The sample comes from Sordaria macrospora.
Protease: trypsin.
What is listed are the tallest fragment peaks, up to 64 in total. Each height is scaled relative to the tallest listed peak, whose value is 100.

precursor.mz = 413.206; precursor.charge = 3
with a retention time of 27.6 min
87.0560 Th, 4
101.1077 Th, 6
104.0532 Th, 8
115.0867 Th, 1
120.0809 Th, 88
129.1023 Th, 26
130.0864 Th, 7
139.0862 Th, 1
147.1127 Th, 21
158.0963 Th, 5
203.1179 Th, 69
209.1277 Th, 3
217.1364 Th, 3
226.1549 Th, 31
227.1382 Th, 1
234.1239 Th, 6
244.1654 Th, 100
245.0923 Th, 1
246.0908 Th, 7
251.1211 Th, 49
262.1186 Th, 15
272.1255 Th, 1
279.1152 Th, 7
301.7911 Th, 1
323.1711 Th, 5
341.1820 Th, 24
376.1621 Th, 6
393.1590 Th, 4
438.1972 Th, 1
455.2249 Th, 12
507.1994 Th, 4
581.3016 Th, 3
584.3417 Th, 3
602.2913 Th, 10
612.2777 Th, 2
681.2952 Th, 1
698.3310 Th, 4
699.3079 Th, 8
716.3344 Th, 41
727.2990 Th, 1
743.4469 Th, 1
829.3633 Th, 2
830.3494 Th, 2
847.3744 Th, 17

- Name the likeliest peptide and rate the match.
  FMNFNPKDPK [99%]

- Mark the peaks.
  244.1654 y2
120.0809 immonium F
251.1211 a2
226.1549 y2-H2O
129.1023 y1-H2O
341.1820 y3-H2O
147.1127 y1
262.1186 internal NF
455.2249 internal NPKD
104.0532 immonium M
279.1152 b2
130.0864 y1-NH3
246.0908 internal MN
234.1239 internal NF-CO
101.1077 immonium K
376.1621 internal NFN
393.1590 b3
87.0560 immonium N
507.1994 internal MNFN
584.3417 y5
227.1382 y2-NH3

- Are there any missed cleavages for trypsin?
  Cleavage was missed after K7, for a total of 1.

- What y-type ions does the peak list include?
  y1, y2 and y5.